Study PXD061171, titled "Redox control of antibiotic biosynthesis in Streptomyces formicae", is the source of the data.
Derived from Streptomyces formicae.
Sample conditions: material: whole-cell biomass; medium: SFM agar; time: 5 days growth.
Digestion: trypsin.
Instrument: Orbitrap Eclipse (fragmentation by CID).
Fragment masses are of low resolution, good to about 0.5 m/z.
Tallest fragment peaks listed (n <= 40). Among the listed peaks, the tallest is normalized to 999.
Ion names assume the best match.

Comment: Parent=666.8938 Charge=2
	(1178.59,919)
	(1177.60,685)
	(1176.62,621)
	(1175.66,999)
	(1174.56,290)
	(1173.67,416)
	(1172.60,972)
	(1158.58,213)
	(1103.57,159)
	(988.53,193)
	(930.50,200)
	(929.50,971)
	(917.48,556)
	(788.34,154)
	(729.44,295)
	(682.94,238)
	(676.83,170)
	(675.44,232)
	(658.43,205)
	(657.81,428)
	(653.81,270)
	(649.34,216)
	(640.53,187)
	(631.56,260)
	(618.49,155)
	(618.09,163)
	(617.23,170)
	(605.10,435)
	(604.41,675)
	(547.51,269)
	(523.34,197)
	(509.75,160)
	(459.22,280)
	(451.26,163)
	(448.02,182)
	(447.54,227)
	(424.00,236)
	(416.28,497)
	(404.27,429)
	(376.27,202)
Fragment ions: 416.28 [y4], 658.43 [y6 +IE], 729.44 [y7 +A], 929.50 [y9 +AE], 404.27 [b1 +[TMTpro]-V], 604.41 [b3 +AE], 675.44 [b4 +A], 917.48 [b6 +IE], 988.53 [b7 +A], 1158.58 [b9 +VA], 376.27 [a1], 657.81 [parent-H2O(2+)], 930.50 [y9 iso1]
Peptide candidates:
1. [TMTpro]-VAEAIEAVAR [very high, 99%]
Mods: a TMTpro tag on the N-terminus; Precursor error: -0.2 ppm; Explained intensity: 36%; Bonds covered: 6 of 9; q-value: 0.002; Protein: Glycine betaine ABC transport system, ATP-binding protein OpuAA (KY5_4922, A0A291QDQ2); Protein positions: 318-327; Organism: Streptomyces formicae; Neutral mass: 1331.773 Da; Order not fixed by the main ion series: A2-E3, I5-E6, V8-A9